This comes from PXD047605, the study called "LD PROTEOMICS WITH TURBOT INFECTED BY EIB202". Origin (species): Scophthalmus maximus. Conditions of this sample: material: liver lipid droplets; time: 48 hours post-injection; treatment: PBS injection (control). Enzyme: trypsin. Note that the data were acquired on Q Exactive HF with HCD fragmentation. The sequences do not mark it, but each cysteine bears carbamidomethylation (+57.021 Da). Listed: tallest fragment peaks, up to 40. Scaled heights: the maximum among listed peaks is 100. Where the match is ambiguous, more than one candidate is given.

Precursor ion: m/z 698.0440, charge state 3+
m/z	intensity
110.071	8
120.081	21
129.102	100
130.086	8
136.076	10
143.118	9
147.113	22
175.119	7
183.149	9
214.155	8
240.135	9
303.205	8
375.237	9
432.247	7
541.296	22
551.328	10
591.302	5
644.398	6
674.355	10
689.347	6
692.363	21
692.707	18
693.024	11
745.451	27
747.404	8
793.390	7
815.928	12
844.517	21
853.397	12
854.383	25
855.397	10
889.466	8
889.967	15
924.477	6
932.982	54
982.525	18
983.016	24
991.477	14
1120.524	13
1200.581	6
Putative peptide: KVSFGLDEDEKVTLVEGVK
Posterior probability: 99%
PTMs: none; Intensity explained: 65%; Bonds covered: 13 of 18; Taxon: Scophthalmus maximus
Fragment ions:
  147.11 y1
  303.21 y3
  432.25 y4
  644.40 y6
  745.45 y7
  844.52 y8
  551.33 y10(2+)
  815.93 y15(2+)
  889.47 y16(2+)
  932.98 y17(2+)
  982.53 y18(2+)
  747.40 b7
  991.48 b9
  1120.52 b10
  674.36 b12(2+)
  129.10 y1-H2O
  130.09 y1-NH3
  924.48 y17-NH3(2+)
  692.36 prec-NH3(3+)
  120.08 immonium F
  889.97 y16(2+)+i